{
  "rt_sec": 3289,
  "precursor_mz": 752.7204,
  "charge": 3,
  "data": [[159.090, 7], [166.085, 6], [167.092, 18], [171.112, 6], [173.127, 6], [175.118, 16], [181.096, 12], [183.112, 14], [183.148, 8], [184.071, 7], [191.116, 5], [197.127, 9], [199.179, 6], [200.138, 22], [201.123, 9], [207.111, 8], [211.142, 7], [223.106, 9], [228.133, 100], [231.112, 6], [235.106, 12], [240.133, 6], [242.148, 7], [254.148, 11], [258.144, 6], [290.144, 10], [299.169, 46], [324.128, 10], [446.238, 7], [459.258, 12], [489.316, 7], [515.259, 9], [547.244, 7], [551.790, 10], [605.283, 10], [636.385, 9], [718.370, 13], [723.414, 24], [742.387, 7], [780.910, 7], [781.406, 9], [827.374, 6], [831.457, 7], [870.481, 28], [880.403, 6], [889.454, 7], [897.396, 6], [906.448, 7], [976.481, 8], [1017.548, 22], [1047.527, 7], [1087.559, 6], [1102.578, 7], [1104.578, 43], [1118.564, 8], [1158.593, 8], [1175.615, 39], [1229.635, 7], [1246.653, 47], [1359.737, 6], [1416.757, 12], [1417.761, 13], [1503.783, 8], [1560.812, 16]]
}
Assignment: (+57.02)-IGAFSYGSGLAASFFSFRVSK
Posterior probability: 90%
Modifications: carbamidomethylation on the N-terminus
Theoretical neutral mass: 2255.1375 Da
Precursor error: +0.8 ppm
Cleavages seen: 16 of 20
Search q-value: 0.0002
Explained peaks: b1 = 171.112; a2 = 200.138; FS-CO internal = 207.111; b2 = 228.133; FS internal = 235.106; SGL-H2O internal = 240.133; GLA internal = 242.148; SGL internal = 258.144; b3 = 299.169; b4 = 446.238; y4 = 489.316; b5-H2O = 515.259; y5 = 636.385; y6 = 723.414; y15++ = 780.910; y15++ 13C = 781.406; y7 = 870.481; y8 = 1017.548; y9-NH3 = 1087.559; y9 = 1104.578; y10-NH3 = 1158.593; y10 = 1175.615; y11-NH3 = 1229.635; y11 = 1246.653; y12 = 1359.737; y13 = 1416.757; y13 13C = 1417.761; y14 = 1503.783; y15 = 1560.812

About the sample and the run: The digest was prepared with trypsin. The spectra were recorded with HCD fragmentation.